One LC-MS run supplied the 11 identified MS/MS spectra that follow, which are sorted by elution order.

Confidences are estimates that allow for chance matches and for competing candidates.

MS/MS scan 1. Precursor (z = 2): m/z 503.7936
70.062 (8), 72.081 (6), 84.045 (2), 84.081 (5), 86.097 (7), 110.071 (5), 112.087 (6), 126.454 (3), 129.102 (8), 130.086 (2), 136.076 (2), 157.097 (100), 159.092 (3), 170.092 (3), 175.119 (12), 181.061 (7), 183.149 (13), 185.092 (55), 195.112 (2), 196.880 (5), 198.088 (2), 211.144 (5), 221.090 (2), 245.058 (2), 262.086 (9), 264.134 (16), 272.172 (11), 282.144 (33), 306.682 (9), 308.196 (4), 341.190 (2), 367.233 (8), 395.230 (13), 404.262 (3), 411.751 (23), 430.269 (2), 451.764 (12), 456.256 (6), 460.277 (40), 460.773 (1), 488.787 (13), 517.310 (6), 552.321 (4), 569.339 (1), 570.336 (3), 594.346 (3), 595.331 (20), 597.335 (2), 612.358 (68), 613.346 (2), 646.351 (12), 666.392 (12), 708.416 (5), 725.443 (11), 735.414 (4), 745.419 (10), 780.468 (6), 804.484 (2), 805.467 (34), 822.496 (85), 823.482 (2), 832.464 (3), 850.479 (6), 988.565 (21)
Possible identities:
- SPPLPSRPR	0.99
Mods: none
Source protein: Actin cytoskeleton-regulatory complex protein SLA1 (SMACR_00471, A0A8S9A407)
Residues whose order the peaks leave open: P5-R7
Interpreted peaks:
Imm-L/I 86.097
Imm-R-NH3 112.087
a2 157.097
y1 175.119
internal PL-CO 183.149
b2 185.092
internal PP 195.112
internal PL 211.144
b3-H2O 264.134
y2 272.172
b3 282.144
y5++ 306.682
internal PPL 308.196
internal PSR 341.190
a4 367.233
b4 395.230
y7++ 411.751
y8-NH3++ 451.764
y8++ 460.277
y5-H2O 594.346
y5-NH3 595.331
y5 612.358
y6-NH3 708.416
y6 725.443
b7 735.414
y7-H2O 804.484
y7-NH3 805.467
y7 822.496
b8 832.464

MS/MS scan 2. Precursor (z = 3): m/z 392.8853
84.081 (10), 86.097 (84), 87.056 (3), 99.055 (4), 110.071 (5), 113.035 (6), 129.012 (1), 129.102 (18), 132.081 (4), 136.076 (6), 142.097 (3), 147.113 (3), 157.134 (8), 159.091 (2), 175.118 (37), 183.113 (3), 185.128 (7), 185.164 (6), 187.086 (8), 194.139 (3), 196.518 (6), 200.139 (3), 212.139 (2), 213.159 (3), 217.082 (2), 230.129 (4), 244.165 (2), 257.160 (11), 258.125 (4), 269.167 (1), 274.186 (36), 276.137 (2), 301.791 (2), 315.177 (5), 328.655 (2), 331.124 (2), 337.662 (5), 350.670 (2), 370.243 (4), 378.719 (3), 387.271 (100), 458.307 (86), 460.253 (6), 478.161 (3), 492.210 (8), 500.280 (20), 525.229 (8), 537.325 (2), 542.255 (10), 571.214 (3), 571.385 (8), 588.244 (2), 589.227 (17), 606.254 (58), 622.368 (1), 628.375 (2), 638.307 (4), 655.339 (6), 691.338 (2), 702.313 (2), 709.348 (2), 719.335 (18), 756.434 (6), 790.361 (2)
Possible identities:
- KM[Oxidation]SENLAIVR	0.99
Mods: oxidation on M2
Source protein: Aconitate hydratase, mitochondrial (SMACR_03518, A0A8S9A201)
Residues whose order the peaks leave open: K1-M2, S3-E4
Interpreted peaks:
Imm-K-NH3 84.081
Imm-L/I 86.097
Imm-N 87.056
internal LA-CO 157.134
y1 175.118
internal LA 185.128
internal IV-CO 185.164
y3++ 194.139
b2-CH4SO 212.139
internal IV 213.159
internal SE 217.082
y2-NH3 257.160
b2-H2O 258.125
y2 274.186
b2 276.137
internal SEN 331.124
y3-NH3 370.243
y3 387.271
y4 458.307
internal M[Oxidation]SEN 478.161
b4 492.210
b5-CH4SO 542.255
b5-H2O 588.244
b5-NH3 589.227
b5 606.254
b6-CH4SO 655.339
a6 691.338
b6-NH3 702.313
b6 719.335

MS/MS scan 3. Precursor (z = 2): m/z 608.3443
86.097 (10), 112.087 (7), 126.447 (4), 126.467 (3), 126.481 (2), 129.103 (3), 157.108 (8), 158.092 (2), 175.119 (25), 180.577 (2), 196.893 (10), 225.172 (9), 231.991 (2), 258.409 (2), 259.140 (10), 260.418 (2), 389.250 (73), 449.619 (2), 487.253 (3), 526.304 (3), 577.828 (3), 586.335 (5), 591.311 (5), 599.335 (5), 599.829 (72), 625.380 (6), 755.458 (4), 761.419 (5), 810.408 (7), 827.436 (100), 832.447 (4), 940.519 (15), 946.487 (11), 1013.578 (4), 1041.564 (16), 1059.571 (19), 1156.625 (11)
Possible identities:
- RINAAVSDLTR	0.99
Mods: none
Source protein: Signal recognition particle 54 kDa protein (SMACR_05070, A0A8S8ZRL2)
Residues whose order the peaks leave open: S7-D8
Interpreted peaks:
Imm-L/I 86.097
Imm-R-NH3 112.087
y1-H2O 157.108
y1-NH3 158.092
y1 175.119
y2-NH3 259.140
y3 389.250
y4-NH3 487.253
b5 526.304
y5 591.311
precursor-H2O++ 599.335
precursor-NH3++ 599.829
b6 625.380
y7 761.419
b8-NH3 810.408
b8 827.436
y8 832.447
b9 940.519
y9 946.487
a10 1013.578
b10 1041.564
y10 1059.571

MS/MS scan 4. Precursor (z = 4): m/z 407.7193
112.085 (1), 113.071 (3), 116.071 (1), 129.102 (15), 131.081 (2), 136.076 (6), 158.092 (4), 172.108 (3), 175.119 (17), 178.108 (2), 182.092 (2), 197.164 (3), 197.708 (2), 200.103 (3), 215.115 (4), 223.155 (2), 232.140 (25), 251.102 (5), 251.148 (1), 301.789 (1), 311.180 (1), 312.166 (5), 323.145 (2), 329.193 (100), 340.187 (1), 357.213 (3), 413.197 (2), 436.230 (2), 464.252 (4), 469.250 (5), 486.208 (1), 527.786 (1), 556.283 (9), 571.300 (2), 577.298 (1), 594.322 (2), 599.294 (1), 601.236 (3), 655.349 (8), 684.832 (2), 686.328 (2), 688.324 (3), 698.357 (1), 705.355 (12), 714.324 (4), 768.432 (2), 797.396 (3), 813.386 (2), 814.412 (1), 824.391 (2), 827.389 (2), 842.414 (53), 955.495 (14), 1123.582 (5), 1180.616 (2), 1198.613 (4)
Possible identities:
- KLDYGQHIVSGTPGR	0.99
Mods: none
Source protein: RNA helicase (SMACR_03934, A0A8S9A2D7)
Residues whose order the peaks leave open: K1-D3, Y4-G5
Interpreted peaks:
Imm-R-NH3 112.085
Imm-Y 136.076
y1-NH3 158.092
y1 175.119
y2-NH3 215.115
internal HI-CO 223.155
y2 232.140
internal HI 251.148
y3-H2O 311.180
y3-NH3 312.166
internal GQH 323.145
y3 329.193
b3-NH3 340.187
b3 357.213
b7-NH3++ 413.197
internal GQHI 436.230
y5-H2O 469.250
internal YGQH 486.208
b9++ 527.786
y6-H2O 556.283
b10++ 571.300
b5 577.298
y7-H2O 655.349
y13-H2O++ 684.832
b6-NH3 688.324
b6 705.355
y8-H2O 768.432
b7 842.414
b8 955.495
b10-H2O 1123.582
b11-H2O 1180.616
b11 1198.613

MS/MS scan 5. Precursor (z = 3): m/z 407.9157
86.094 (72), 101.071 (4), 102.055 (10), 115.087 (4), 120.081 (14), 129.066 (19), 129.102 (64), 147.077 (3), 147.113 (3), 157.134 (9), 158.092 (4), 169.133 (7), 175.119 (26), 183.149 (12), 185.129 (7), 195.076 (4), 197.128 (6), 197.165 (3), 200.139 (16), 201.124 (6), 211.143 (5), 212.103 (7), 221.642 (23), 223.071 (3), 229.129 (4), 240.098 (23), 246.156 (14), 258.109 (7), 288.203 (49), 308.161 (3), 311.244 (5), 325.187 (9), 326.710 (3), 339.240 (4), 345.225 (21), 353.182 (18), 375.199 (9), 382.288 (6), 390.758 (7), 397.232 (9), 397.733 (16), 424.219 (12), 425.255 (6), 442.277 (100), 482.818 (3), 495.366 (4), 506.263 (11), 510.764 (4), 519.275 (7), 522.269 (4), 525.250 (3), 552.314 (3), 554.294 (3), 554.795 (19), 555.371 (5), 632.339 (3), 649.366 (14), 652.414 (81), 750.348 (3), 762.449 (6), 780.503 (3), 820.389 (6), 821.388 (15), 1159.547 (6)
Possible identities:
- EQIAKPLPVAR	0.99
Mods: none
Source protein: Wings apart-like protein C-terminal domain-containing protein (SMACR_07015, A0A8S8ZGK7)
Residues whose order the peaks leave open: E1-Q2, I3-A4, P6-L7
Interpreted peaks:
Imm-L/I 86.094
Imm-Q 101.071
a1 102.055
internal IA-CO 157.134
y1-NH3 158.092
internal PV-CO 169.133
y1 175.119
internal PL-CO 183.149
internal IA 185.129
internal PV 197.128
internal AK 200.139
internal PL 211.143
y4++ 221.642
y2-NH3 229.129
b2-H2O 240.098
y2 246.156
b2 258.109
b6-H2O++ 325.187
y6++ 326.710
internal KPL 339.240
y3 345.225
b3-H2O 353.182
y7++ 390.758
b4-H2O 424.219
y4-NH3 425.255
y4 442.277
y9++ 482.818
b5-H2O 552.314
b6-H2O 649.366
y6 652.414
b7-H2O 762.449
y7 780.503

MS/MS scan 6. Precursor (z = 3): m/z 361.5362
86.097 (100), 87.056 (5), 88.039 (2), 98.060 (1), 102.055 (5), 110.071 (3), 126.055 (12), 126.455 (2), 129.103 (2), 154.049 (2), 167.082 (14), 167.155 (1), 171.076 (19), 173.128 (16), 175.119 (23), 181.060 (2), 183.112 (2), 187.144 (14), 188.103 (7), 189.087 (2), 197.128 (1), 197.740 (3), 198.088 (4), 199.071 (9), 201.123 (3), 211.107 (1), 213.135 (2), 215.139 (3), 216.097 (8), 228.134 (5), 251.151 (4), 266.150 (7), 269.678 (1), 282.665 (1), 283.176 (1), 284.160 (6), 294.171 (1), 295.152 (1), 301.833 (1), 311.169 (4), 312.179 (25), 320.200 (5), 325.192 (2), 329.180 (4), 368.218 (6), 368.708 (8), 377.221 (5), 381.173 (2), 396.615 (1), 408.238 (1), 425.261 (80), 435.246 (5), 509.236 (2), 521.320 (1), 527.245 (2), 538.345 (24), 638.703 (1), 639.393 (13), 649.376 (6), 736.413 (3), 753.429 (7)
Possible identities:
- ESLNTIIHR	0.99
Mods: none
Source protein: Uncharacterized protein (SMACR_08992, A0A8S9A4I6)
Residues whose order the peaks leave open: E1-L3
Interpreted peaks:
Imm-L/I 86.097
Imm-N 87.056
a1 102.055
Imm-H 110.071
internal SL-CO 173.128
y1 175.119
internal SL-H2O 183.112
internal TI-CO 187.144
internal NT-CO 188.103
a2 189.087
internal TI-H2O 197.128
internal NT-H2O 198.088
b2-H2O 199.071
internal SL 201.123
y3++ 213.135
internal TI 215.139
internal NT 216.097
internal LN 228.134
internal IH 251.151
y4++ 269.678
y2-NH3 295.152
internal LNT-H2O 311.169
y2 312.179
y5++ 320.200
internal LNT 329.180
y6-H2O++ 368.218
y6-NH3++ 368.708
y6++ 377.221
y3-NH3 408.238
y3 425.261
y4-NH3 521.320
b5-H2O 527.245
y4 538.345
y5 639.393
y6-NH3 736.413
y6 753.429

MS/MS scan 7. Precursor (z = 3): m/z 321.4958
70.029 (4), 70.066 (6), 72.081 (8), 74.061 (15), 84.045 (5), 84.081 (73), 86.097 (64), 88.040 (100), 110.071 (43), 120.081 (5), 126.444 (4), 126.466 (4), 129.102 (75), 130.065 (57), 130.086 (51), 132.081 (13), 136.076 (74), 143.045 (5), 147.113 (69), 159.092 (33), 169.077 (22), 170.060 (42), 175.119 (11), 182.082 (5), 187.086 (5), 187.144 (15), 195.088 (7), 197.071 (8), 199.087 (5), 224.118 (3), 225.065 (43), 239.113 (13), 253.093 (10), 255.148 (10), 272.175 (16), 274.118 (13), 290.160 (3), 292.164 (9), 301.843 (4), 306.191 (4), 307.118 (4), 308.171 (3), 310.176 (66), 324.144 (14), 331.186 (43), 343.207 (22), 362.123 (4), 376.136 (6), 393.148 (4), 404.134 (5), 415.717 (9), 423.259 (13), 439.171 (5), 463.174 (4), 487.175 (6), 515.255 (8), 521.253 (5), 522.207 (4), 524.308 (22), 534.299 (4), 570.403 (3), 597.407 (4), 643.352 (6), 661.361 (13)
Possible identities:
- DWHTLYK	0.99
Mods: none
Residues whose order the peaks leave open: D1-W2
Interpreted peaks:
y1++ 74.061
Imm-K-NH3 84.081
Imm-L/I 86.097
a1 88.040
Imm-H 110.071
y1-H2O 129.102
y1-NH3 130.086
Imm-Y 136.076
y1 147.113
Imm-W 159.092
internal HT 239.113
a2 274.118
y2-H2O 292.164
y2 310.176
internal WH 324.144
y5++ 331.186
y6-NH3++ 415.717
y3 423.259
b3 439.171
b4-H2O 522.207
y4 524.308
y5-H2O 643.352
y5 661.361

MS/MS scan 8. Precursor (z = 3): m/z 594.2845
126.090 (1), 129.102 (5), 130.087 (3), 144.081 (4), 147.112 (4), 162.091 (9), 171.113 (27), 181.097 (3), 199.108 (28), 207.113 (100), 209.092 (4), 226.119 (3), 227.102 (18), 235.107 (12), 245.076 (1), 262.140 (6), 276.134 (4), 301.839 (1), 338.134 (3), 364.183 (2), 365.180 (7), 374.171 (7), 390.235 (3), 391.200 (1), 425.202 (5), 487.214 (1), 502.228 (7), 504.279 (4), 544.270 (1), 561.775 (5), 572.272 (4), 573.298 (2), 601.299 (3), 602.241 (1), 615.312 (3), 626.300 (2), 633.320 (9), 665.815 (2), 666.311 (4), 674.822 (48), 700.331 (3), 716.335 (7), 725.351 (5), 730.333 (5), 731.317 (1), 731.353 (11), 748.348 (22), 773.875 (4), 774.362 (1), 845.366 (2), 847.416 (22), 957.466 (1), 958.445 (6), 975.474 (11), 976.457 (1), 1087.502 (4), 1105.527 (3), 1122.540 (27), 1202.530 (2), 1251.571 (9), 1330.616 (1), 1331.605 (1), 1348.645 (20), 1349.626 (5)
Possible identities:
- SFPTPEFQVDENKDK	0.99
Mods: none
Source protein: alpha-glucosidase (SMACR_08406, A0A8S8ZKS2)
Residues whose order the peaks leave open: S1-F2
Interpreted peaks:
y1-H2O 129.102
y1-NH3 130.087
y1 147.112
internal PT-CO 171.113
internal PT-H2O 181.097
internal PT 199.108
a2 207.113
internal PE-H2O 209.092
internal PE 227.102
b2 235.107
internal DE 245.076
y2 262.140
internal FQ 276.134
internal PEF 374.171
y3 390.235
internal PTPE 425.202
internal DENK 487.214
internal PEFQ 502.228
y4 504.279
y9++ 561.775
internal PTPEF 572.272
internal PEFQV 601.299
y5-H2O 615.312
y10++ 626.300
y5 633.320
y11-H2O++ 665.815
y11-NH3++ 666.311
y11++ 674.822
internal PTPEFQ 700.331
y12-H2O++ 716.335
y12++ 725.351
y6-H2O 730.333
y6-NH3 731.317
y6 748.348
y13++ 773.875
y7 847.416
y8-H2O 957.466
y8-NH3 958.445
y8 975.474
y9 1122.540
y11-H2O 1330.616
y11-NH3 1331.605
y11 1348.645

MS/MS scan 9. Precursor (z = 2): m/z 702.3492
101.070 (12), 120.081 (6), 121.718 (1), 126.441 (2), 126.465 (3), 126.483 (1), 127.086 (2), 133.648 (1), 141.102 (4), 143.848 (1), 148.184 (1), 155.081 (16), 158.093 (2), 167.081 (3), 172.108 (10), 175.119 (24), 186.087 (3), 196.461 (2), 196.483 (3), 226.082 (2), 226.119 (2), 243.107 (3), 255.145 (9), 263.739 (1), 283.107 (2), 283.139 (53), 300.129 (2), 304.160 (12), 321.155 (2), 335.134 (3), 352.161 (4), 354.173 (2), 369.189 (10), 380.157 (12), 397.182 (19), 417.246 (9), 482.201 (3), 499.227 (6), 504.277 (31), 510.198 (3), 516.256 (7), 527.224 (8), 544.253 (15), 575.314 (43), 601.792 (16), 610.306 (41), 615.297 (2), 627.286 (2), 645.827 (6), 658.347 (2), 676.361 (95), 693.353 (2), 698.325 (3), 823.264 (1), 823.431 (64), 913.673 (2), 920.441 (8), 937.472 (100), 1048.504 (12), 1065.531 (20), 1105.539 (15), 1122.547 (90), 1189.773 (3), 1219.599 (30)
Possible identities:
- [Acetyl]-AAPGQNFTASLER	0.99
Mods: acetylation on the N-terminus
Source protein: F-box domain-containing protein (SMACR_07721, A0A8S8ZHK1)
Residues whose order the peaks leave open: none
Interpreted peaks:
Imm-Q 101.070
Imm-F 120.081
internal PG-CO 127.086
internal PG 155.081
y1-NH3 158.093
b2-H2O 167.081
y1 175.119
internal GQ 186.087
internal APG 226.119
internal QN 243.107
internal PGQ 283.139
internal GQN 300.129
y2 304.160
b4-H2O 321.155
internal PGQN 397.182
y3 417.246
y4 504.277
internal PGQNF 544.253
y5 575.314
y11-NH3++ 601.792
y11++ 610.306
y12++ 645.827
y6-H2O 658.347
y6 676.361
y7 823.431
y8-NH3 920.441
y8 937.472
y9-NH3 1048.504
y9 1065.531
y10 1122.547
y11 1219.599

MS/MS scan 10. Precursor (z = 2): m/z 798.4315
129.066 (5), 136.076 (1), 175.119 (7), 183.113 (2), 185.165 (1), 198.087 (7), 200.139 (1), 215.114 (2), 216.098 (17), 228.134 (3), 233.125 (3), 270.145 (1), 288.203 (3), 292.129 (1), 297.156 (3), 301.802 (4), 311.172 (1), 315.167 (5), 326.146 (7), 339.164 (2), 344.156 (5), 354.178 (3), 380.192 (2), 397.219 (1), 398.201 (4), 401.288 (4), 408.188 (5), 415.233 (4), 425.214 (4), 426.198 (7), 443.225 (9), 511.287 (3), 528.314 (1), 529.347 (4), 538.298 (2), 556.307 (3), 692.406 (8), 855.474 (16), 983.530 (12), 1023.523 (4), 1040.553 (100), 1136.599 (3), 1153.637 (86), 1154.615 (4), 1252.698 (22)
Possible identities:
- GASQVIGQYYQLIR	0.99
Mods: none
Source protein: Glutamate decarboxylase (SMACR_12755, A0A8S8ZNC3)
Residues whose order the peaks leave open: G1-A2
Interpreted peaks:
b2 129.066
Imm-Y 136.076
y1 175.119
b3-H2O 198.087
internal QV-CO 200.139
b3 216.098
internal QV 228.134
y2 288.203
internal QY 292.129
internal SQV-H2O 297.156
internal SQV 315.167
b4-H2O 326.146
b4 344.156
y3 401.288
a5 415.233
b5-H2O 425.214
b5-NH3 426.198
b5 443.225
a6 528.314
y4 529.347
b6-H2O 538.298
b6 556.307
y5 692.406
y6 855.474
y7 983.530
y8-NH3 1023.523
y8 1040.553
y9 1153.637
y10 1252.698

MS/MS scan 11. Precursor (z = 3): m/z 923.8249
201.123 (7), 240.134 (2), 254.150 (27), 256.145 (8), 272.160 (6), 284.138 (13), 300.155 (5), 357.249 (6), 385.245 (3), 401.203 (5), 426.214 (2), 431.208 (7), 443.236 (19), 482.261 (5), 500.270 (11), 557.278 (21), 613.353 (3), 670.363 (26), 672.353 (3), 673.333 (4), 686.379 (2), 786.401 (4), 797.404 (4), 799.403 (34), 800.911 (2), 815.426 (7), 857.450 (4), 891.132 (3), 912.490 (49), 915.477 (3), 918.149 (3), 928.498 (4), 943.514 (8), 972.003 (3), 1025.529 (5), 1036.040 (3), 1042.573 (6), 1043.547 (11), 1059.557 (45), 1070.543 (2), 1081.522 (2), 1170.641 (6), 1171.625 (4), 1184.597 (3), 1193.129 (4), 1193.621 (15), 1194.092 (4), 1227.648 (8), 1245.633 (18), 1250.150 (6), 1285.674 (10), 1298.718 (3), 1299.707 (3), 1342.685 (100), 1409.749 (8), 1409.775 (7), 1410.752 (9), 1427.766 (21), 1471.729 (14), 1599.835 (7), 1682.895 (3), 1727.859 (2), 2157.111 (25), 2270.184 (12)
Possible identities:
- VTAIDISKDVQKEPWFLEINPNGR	0.99
Mods: none
Source protein: Glutathione S-transferase (SMACR_04477, A0A8S9A1Q6)
Residues whose order the peaks leave open: V1-T2, S7-D9, P21-R24
Interpreted peaks:
b2 201.123
b3-H2O 254.150
internal PW-CO 256.145
b3 272.160
internal PW 284.138
internal AID 300.155
a4 357.249
b4 385.245
internal TAID 401.203
y4-NH3 426.214
internal PWF 431.208
y4 443.236
b5-H2O 482.261
b5 500.270
y5 557.278
b6 613.353
y6 670.363
internal PWFLE 673.333
y7 799.403
y8 912.490
precursor-NH3+++ 918.149
b9 943.514
b10 1042.573
y9 1059.557
y18-NH3++ 1070.543
b11 1170.641
y20-NH3++ 1184.597
y10 1245.633
b12 1298.718
y11 1342.685
b13-H2O 1409.775
b13-NH3 1410.752
b13 1427.766
y12 1471.729
y13 1599.835
y18 2157.111
y19 2270.184

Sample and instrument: Derived from Sordaria macrospora. Conditions of this sample: strain: R19027 (wild type); genotype: wild type; genome: PRJNA391581; material: mycelium; time: 7 days; medium: BMM liquid medium; method: trypsin digestion, pH 8. For digestion, trypsin was used.